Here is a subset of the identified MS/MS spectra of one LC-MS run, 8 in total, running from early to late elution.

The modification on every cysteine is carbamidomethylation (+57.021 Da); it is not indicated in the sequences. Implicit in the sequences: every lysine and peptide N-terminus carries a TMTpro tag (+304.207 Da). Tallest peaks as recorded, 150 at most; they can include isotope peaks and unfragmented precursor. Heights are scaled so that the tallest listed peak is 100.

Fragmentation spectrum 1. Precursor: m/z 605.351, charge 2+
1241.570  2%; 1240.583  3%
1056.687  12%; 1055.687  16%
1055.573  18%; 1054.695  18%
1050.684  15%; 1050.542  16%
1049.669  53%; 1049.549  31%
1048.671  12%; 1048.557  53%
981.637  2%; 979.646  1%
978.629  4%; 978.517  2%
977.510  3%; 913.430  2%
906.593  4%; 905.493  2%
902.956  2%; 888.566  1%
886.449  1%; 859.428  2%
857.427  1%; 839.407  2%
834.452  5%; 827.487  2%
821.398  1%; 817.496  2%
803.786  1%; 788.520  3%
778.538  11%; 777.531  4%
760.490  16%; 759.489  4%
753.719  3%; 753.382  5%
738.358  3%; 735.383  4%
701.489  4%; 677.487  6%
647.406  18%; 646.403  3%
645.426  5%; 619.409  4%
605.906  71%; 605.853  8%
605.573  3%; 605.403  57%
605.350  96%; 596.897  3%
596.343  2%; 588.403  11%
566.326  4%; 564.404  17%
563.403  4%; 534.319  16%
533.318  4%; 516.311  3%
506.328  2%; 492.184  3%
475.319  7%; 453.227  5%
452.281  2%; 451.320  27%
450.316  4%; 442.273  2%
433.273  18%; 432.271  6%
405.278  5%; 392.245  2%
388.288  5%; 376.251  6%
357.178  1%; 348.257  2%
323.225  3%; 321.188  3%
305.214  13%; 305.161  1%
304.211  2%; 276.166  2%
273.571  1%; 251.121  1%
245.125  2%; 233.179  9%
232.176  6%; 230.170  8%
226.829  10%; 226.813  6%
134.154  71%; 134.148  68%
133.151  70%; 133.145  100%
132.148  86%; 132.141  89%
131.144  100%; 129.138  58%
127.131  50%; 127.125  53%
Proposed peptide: AVLLSCSR 0.90
Mods: only the fixed ones; Matched intensity: 57%
Ion assignments: 127.125 -> reporter ion; 127.131 -> reporter ion; 129.138 -> reporter ion; 131.144 -> reporter ion; 132.141 -> reporter ion; 132.148 -> reporter ion; 133.145 -> reporter ion; 133.151 -> reporter ion; 134.148 -> reporter ion; 134.154 -> reporter ion; 245.125 -> y2-NH3; 305.214 -> cleaved tag; 348.257 -> a1; 376.251 -> b1; 475.319 -> b2; 492.184 -> y4-NH3; 588.403 -> b3; 596.343 -> precursor-H2O 2+; 605.350 -> precursor 2+; 605.853 -> precursor 2+ 13C; 701.489 -> b4; 735.383 -> y6; 788.520 -> b5; 834.452 -> y7

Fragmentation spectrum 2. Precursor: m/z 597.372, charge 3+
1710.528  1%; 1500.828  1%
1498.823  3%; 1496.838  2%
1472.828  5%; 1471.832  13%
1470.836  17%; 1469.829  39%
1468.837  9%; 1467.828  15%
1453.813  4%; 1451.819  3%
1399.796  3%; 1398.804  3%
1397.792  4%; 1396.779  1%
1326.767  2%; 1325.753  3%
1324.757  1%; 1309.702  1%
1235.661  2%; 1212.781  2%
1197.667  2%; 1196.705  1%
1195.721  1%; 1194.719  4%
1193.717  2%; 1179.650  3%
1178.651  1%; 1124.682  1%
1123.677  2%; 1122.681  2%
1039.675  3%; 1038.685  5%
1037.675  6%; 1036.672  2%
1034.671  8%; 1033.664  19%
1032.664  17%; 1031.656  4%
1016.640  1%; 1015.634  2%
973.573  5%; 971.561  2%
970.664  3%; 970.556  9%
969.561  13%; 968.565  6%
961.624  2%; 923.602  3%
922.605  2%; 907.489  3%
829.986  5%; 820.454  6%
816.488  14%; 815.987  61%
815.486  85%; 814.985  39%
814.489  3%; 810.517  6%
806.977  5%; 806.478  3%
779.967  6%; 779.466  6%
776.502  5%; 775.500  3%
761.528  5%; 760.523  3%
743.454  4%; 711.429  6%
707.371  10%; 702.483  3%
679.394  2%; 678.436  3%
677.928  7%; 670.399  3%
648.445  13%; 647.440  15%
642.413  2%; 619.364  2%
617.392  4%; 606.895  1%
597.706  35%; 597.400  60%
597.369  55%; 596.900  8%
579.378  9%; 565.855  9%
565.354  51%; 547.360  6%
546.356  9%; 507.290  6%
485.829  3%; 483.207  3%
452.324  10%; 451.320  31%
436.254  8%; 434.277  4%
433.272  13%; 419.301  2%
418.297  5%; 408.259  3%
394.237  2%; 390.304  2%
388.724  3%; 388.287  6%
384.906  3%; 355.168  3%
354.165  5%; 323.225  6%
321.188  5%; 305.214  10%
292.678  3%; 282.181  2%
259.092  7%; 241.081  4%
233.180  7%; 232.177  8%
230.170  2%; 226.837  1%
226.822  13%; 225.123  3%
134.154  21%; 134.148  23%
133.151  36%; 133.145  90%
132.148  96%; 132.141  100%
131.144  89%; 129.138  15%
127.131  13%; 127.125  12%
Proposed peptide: MAAEISKK 0.90
Mods: only the fixed ones; Matched intensity: 45%
Ion assignments: 127.125 -> reporter ion; 127.131 -> reporter ion; 129.138 -> reporter ion; 131.144 -> reporter ion; 132.141 -> reporter ion; 132.148 -> reporter ion; 133.145 -> reporter ion; 133.151 -> reporter ion; 134.148 -> reporter ion; 134.154 -> reporter ion; 305.214 -> cleaved tag; 408.259 -> a1; 436.254 -> b1; 451.320 -> y1; 452.324 -> y1 13C; 485.829 -> y3 2+; 507.290 -> b2; 597.369 -> precursor 3+; 597.706 -> precursor 3+ 13C; 606.895 -> y5 2+; 642.413 -> y6 2+; 670.399 -> b7 2+; 677.928 -> y7 2+; 707.371 -> b4; 820.454 -> b5; 907.489 -> b6; 1212.781 -> y5

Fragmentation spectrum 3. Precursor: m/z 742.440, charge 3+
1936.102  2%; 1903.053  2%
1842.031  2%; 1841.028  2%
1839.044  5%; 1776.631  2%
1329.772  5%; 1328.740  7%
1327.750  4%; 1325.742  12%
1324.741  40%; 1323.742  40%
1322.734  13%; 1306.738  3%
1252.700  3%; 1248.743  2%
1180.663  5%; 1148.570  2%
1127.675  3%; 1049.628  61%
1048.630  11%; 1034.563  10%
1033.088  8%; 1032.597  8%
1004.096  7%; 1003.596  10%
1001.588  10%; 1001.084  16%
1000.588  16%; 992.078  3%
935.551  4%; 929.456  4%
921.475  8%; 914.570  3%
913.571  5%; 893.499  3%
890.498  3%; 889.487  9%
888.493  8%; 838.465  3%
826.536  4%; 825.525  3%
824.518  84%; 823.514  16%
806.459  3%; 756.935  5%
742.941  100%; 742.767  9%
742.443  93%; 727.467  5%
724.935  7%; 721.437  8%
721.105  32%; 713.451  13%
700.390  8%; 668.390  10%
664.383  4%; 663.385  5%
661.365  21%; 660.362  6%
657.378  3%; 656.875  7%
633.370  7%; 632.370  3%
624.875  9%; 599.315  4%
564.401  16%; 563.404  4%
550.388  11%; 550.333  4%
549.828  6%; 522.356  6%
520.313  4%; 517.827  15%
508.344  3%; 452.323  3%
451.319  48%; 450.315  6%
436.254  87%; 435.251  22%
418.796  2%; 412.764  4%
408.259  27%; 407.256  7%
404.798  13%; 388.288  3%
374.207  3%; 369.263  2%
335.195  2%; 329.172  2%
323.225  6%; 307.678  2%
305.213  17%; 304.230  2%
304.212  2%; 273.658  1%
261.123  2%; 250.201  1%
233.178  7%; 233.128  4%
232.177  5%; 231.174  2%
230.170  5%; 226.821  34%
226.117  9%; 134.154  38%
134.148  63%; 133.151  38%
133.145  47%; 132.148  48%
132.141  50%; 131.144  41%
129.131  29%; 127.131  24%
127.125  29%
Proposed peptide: KVM[+15.9949]DVDSLYVK 0.90
Mods: oxidation on M3; Matched intensity: 42%
Ion assignments: 127.125 -> reporter ion; 127.131 -> reporter ion; 129.131 -> reporter ion; 131.144 -> reporter ion; 132.141 -> reporter ion; 132.148 -> reporter ion; 133.145 -> reporter ion; 133.151 -> reporter ion; 134.148 -> reporter ion; 134.154 -> reporter ion; 305.213 -> cleaved tag; 369.263 -> b1 2+; 418.796 -> b2 2+; 451.319 -> y1; 452.323 -> y1 13C; 549.828 -> b4 2+; 550.333 -> b4 2+ 13C; 550.388 -> y2; 656.875 -> b6 2+; 657.378 -> b6 2+ 13C; 700.390 -> b7 2+; 713.451 -> y3; 721.105 -> precursor-CH4SO 3+; 721.437 -> precursor-CH4SO 3+ 13C; 742.443 -> precursor 3+; 756.935 -> b8 2+; 826.536 -> y4; 838.465 -> b9 2+; 913.571 -> y5; 914.570 -> y5 13C; 1127.675 -> y7; 1248.743 -> b6-CH4SO
Another precursor seems to contribute: MPQPYIK, 2+, precursor 742.94. Ions: 564.401 -> y2; 661.365 -> b3; 727.467 -> y3; 824.518 -> y4; 1034.563 -> b6; 1049.628 -> y6

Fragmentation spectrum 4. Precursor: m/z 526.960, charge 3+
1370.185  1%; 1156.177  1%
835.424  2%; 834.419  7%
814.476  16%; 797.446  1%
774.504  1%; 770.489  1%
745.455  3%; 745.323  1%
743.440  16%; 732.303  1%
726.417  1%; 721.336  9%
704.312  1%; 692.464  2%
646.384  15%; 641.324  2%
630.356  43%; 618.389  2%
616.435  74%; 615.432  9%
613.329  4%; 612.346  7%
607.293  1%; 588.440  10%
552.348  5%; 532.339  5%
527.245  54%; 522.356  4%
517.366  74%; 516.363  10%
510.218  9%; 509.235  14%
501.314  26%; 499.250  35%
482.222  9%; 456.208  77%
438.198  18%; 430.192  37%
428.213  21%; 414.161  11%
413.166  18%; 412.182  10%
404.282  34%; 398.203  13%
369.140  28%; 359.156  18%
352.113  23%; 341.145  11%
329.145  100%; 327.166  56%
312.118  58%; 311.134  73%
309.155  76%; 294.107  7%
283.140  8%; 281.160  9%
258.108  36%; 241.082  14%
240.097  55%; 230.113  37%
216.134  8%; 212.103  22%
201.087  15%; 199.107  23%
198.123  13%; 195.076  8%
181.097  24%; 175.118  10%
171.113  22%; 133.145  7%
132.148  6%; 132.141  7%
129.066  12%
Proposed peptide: LNNVLNNNFGR 0.90
Mods: only the fixed ones; Matched intensity: 5%
Ion assignments: 132.141 -> reporter ion; 132.148 -> reporter ion; 133.145 -> reporter ion; 175.118 -> y1; 532.339 -> b2; 607.293 -> y5; 618.389 -> a3; 646.384 -> b3; 704.312 -> y6-NH3; 721.336 -> y6; 745.455 -> b4; 834.419 -> y7; 835.424 -> y7 13C

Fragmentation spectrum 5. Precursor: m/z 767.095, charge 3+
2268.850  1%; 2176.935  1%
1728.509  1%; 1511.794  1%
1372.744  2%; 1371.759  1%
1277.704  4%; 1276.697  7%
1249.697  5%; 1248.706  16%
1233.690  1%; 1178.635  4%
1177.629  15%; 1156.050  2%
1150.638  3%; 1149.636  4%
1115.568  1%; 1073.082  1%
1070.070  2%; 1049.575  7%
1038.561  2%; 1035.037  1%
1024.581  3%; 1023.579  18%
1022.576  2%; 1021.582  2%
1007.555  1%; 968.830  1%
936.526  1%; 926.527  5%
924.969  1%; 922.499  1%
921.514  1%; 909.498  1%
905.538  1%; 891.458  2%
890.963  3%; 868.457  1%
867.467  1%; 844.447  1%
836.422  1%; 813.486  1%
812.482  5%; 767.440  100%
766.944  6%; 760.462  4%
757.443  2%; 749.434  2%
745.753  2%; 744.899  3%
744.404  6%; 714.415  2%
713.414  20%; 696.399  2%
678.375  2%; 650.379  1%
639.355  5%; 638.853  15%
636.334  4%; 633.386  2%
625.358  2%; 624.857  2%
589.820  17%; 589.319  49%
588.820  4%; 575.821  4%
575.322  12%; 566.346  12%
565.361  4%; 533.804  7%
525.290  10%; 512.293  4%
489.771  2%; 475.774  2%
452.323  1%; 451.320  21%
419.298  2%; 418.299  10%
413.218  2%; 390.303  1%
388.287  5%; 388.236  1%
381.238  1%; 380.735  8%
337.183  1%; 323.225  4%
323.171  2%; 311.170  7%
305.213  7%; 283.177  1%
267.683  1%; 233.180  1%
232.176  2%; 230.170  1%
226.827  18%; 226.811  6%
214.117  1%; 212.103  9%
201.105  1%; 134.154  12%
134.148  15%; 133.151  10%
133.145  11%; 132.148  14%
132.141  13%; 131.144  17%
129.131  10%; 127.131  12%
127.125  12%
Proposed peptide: RLADSMAQVPNVFDK 0.98
Mods: only the fixed ones; Matched intensity: 63%
Ion assignments: 127.125 -> reporter ion; 127.131 -> reporter ion; 129.131 -> reporter ion; 131.144 -> reporter ion; 132.141 -> reporter ion; 132.148 -> reporter ion; 133.145 -> reporter ion; 133.151 -> reporter ion; 134.148 -> reporter ion; 134.154 -> reporter ion; 212.103 -> internal PN; 214.117 -> internal NV; 305.213 -> cleaved tag; 311.170 -> internal VPN; 323.225 -> b3 2+; 380.735 -> b4 2+; 381.238 -> b4 2+ 13C; 451.320 -> y1; 452.323 -> y1 13C; 489.771 -> b6 2+; 512.293 -> y6 2+; 525.290 -> b7 2+; 566.346 -> y2; 589.319 -> b8 2+; 589.820 -> b8 2+ 13C; 638.853 -> b9 2+; 639.355 -> b9 2+ 13C; 678.375 -> b10-H2O 2+; 713.414 -> y3; 714.415 -> y3 13C; 744.404 -> b11 2+; 744.899 -> b11 2+ 13C; 760.462 -> b4; 812.482 -> y4; 813.486 -> y4 13C; 867.467 -> b13 2+; 909.498 -> y5-NH3; 926.527 -> y5; 1021.582 -> a7; 1022.576 -> a7 13C; 1023.579 -> y6; 1024.581 -> y6 13C; 1049.575 -> b7; 1149.636 -> a8; 1150.638 -> a8 13C; 1177.629 -> b8; 1178.635 -> b8 13C; 1248.706 -> a9; 1276.697 -> b9; 1277.704 -> b9 13C

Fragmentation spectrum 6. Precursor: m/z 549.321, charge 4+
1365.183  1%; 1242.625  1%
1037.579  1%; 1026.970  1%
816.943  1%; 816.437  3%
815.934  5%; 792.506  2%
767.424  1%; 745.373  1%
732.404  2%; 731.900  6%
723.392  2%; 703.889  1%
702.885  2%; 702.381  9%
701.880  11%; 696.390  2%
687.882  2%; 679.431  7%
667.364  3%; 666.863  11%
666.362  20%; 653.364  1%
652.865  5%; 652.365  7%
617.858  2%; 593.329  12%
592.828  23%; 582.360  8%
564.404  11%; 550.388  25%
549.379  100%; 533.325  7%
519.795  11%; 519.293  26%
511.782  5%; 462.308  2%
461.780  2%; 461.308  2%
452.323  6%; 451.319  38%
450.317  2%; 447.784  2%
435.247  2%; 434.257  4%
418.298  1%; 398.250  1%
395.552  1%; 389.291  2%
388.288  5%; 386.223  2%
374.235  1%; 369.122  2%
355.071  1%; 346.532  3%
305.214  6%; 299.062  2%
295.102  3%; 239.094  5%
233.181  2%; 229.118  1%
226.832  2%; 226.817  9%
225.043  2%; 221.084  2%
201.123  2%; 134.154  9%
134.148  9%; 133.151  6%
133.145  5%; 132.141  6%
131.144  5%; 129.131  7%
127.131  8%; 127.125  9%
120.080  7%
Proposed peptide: RPQHVDFFALDLK 0.99
Mods: only the fixed ones; Matched intensity: 55%
Ion assignments: 120.080 -> imm F; 127.125 -> reporter ion; 127.131 -> reporter ion; 129.131 -> reporter ion; 131.144 -> reporter ion; 132.141 -> reporter ion; 133.145 -> reporter ion; 133.151 -> reporter ion; 134.148 -> reporter ion; 134.154 -> reporter ion; 201.123 -> internal LD-CO; 229.118 -> internal LD; 305.214 -> cleaved tag; 346.532 -> b6 3+; 395.552 -> b7 3+; 451.319 -> y1; 452.323 -> y1 13C; 461.780 -> b5 2+; 519.293 -> b6 2+; 519.795 -> b6 2+ 13C; 564.404 -> y2; 592.828 -> b7 2+; 593.329 -> b7 2+ 13C; 666.362 -> b8 2+; 666.863 -> b8 2+ 13C; 667.364 -> b8 2+ 13C2; 679.431 -> y3; 701.880 -> b9 2+; 702.381 -> b9 2+ 13C; 702.885 -> b9 2+ 13C2; 815.934 -> b11 2+; 816.437 -> b11 2+ 13C; 816.943 -> b11 2+ 13C2; 1037.579 -> b6

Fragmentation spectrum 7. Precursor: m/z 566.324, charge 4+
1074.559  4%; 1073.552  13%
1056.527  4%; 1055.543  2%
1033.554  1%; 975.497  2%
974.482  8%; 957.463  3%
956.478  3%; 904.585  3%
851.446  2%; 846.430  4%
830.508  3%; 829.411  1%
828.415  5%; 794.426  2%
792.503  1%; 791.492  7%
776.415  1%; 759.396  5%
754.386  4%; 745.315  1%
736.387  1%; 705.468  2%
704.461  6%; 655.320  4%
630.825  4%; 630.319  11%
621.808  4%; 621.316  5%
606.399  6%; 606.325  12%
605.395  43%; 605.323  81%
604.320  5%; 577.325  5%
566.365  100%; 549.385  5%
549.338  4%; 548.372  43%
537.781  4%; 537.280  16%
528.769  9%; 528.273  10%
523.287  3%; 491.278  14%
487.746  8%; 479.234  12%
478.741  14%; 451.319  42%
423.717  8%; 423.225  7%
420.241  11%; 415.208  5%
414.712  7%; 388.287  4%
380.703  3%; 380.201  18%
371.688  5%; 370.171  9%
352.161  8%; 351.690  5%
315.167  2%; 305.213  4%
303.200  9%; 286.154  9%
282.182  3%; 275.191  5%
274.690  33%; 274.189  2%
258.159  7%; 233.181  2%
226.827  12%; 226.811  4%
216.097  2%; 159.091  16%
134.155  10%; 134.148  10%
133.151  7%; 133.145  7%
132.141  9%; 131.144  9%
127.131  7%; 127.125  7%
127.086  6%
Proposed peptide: DANPGSQVWVLSVGPK 0.99
Mods: only the fixed ones; Matched intensity: 60%
Ion assignments: 127.125 -> reporter ion; 127.131 -> reporter ion; 131.144 -> reporter ion; 132.141 -> reporter ion; 133.145 -> reporter ion; 133.151 -> reporter ion; 134.148 -> reporter ion; 134.155 -> reporter ion; 159.091 -> imm W; 216.097 -> internal SQ; 258.159 -> internal VW-CO; 274.690 -> y2 2+; 275.191 -> y2 2+ 13C; 286.154 -> internal VW; 303.200 -> y3 2+; 305.213 -> cleaved tag; 315.167 -> internal SQV; 370.171 -> internal PGSQ; 420.241 -> b1; 451.319 -> y1; 491.278 -> b2; 548.372 -> y2; 577.325 -> a3; 605.323 -> b3; 605.395 -> y3; 606.325 -> b3 13C; 606.399 -> y3 13C; 655.320 -> internal PGSQVW; 704.461 -> y4; 705.468 -> y4 13C; 759.396 -> b5; 791.492 -> y5; 792.503 -> y5 13C; 828.415 -> b6-H2O; 829.411 -> b6-H2O 13C; 846.430 -> b6; 904.585 -> y6; 956.478 -> b7-H2O; 957.463 -> b7-NH3; 974.482 -> b7; 1055.543 -> b8-H2O; 1056.527 -> b8-NH3; 1073.552 -> b8; 1074.559 -> b8 13C

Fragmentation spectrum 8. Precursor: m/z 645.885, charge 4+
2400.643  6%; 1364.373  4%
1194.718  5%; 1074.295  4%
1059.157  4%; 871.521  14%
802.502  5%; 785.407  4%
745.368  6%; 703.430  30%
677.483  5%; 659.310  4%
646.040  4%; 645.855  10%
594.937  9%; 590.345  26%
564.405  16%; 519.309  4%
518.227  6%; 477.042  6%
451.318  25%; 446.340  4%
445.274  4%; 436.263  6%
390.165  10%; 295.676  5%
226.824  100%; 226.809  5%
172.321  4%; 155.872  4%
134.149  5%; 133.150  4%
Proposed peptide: VDAIVSVADVIPYEQLIK 0.90
Mods: only the fixed ones; Matched intensity: 45%
Ion assignments: 133.150 -> reporter ion; 134.149 -> reporter ion; 390.165 -> internal PYE; 451.318 -> y1; 518.227 -> internal PYEQ; 519.309 -> b2; 564.405 -> y2; 590.345 -> b3; 677.483 -> y3; 703.430 -> b4; 802.502 -> b5; 871.521 -> b6-H2O; 1194.718 -> y7

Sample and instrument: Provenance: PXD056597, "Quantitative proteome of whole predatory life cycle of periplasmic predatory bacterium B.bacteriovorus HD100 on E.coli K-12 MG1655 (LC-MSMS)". Origin (species): Bdellovibrio bacteriovorus HD100. Recorded for this sample: strain: HD100 and K-12 MG1655; material: cell pellet; genotype: wild type; medium: Ca/HEPES buffer. Digestion of the proteins employed trypsin. These spectra were measured on Orbitrap Fusion Lumos.